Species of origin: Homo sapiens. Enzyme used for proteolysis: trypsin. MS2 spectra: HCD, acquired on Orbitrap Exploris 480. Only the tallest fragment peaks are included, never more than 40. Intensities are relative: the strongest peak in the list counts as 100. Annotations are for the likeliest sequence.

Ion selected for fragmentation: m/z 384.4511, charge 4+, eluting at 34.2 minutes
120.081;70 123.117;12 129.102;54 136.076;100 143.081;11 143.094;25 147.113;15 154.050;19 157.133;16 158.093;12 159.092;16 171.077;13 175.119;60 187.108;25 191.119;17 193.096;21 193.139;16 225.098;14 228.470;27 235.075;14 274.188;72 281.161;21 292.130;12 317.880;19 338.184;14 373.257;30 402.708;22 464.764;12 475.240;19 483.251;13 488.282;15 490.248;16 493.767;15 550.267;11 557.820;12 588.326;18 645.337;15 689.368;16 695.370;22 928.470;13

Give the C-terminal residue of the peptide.
Arginine (R).

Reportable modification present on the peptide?
Yes, the peptide has oxidation on M2.

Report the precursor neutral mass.
1533.775 Da [(m/z − 1.00728) × 4].

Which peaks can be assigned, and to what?
158.09: y1-NH3
159.09: Imm-W
171.08: b2-CH4SO
175.12: y1
235.08: b2
274.19: y2
373.26: y3
483.25: y11^3
488.28: y4
493.77: y8^2
557.82: y9^2

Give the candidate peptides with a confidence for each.
SM(ox)WKDRNLDVVR
Estimated confidence: 99%

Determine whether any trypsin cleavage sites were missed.
Missed sites: 2, after K4 and R6.

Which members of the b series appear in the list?
b2.

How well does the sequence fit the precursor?
Theory gives m/z 384.4503; the error is then +2.0 ppm.

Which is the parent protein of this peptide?
RNA-binding protein 42 (RBM42, Q9BTD8), residues 457 to 468.